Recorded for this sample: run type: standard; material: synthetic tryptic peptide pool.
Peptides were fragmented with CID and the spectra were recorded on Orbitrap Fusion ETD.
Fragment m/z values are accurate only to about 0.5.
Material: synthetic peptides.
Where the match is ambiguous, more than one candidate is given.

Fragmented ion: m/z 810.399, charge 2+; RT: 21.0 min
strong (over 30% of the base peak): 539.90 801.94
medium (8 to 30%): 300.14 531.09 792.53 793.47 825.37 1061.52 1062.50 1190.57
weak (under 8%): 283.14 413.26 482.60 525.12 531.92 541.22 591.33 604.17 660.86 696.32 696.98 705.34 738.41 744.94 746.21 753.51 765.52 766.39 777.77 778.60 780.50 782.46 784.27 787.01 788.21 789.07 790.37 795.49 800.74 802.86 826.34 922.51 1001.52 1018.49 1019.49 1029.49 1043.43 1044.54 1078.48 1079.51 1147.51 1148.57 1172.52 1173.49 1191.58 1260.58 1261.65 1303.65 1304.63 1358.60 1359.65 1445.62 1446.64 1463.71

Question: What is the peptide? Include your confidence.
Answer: NNAIEPRSFSQNSR
Probability correct: 0.99
Also possible: nothing close

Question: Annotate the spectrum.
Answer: 591.33 -> y(5) | 738.41 -> y(6) | 825.37 -> y(7) | 1078.48 -> y(9) | 539.90 -> y(9)(2+) | 660.86 -> y(11)(2+) | 696.32 -> y(12)(2+) | 753.51 -> y(13)(2+) | 300.14 -> b(3) | 413.26 -> b(4) | 795.49 -> b(7) | 1029.49 -> b(9) | 1445.62 -> b(13) | 1061.52 -> y(9)-NH3 | 1190.57 -> y(10)-NH3 | 1303.65 -> y(11)-NH3 | 283.14 -> b(3)-NH3 | 525.12 -> b(5)-NH3 | 826.34 -> y(7) iso1 | 1062.50 -> y(9)-NH3 iso1 | 1079.51 -> y(9) iso1 | 1191.58 -> y(10)-NH3 iso1 | 1304.63 -> y(11)-NH3 iso1 | 1446.64 -> b(13) iso1

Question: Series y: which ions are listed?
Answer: y5, y6, y7, y9, y11, y12 and y13.